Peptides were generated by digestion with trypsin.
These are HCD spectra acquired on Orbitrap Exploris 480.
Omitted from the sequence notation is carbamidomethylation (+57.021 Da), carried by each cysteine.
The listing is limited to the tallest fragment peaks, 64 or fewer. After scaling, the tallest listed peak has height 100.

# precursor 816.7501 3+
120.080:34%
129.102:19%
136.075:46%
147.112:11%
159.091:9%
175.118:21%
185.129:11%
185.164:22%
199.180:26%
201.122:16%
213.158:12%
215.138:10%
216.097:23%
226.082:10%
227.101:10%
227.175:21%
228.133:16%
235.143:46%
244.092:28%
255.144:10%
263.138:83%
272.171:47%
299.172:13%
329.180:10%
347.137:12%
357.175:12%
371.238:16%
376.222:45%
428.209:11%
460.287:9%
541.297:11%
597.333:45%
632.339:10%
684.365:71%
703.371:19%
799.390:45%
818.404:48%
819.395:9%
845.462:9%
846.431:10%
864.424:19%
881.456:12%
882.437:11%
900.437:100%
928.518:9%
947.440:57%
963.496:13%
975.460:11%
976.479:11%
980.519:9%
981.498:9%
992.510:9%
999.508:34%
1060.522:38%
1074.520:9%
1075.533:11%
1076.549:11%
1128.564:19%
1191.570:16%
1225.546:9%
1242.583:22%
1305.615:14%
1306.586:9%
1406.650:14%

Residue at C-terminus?
R (arginine).

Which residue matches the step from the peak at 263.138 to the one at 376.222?
The gap comes to 113.084. The residue that fits is leucine or isoleucine (L/I), residue mass 113.084.

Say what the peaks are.
175.118 = y1, 272.171 = y2, 371.238 = y3, 597.333 = y5, 299.172 = y5²⁺, 684.365 = y6, 799.390 = y7, 900.437 = y8, 999.508 = y9, 1242.583 = y11, 263.138 = b2, 376.222 = b3, 992.510 = b9, 255.144 = y2-NH3, 882.437 = y8-H2O, 981.498 = y9-H2O, 235.143 = a2, 185.164 = internal LV-CO, 201.122 = internal VT, 213.158 = internal LV, 215.138 = internal TL, 216.097 = internal NE-CO, 226.082 = internal NE-H2O, 227.101 = internal PE, 228.133 = internal LN, 244.092 = internal NE, 329.180 = internal TLN, 357.175 = internal LNE, 120.080 = imm. F, 136.075 = imm. Y

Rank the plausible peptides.
VYLVGGQQFTLNEVTDSPEVPR
Certainty: secure
Probable co-eluting peptide: LLTNMIEDAGDLATR, charge 2, m/z 816.92; its peaks: 227.175 = b2, 460.287 = y4, 703.371 = y7, 947.440 = y9, 1060.522 = y10, 1191.570 = y11, 1406.650 = y13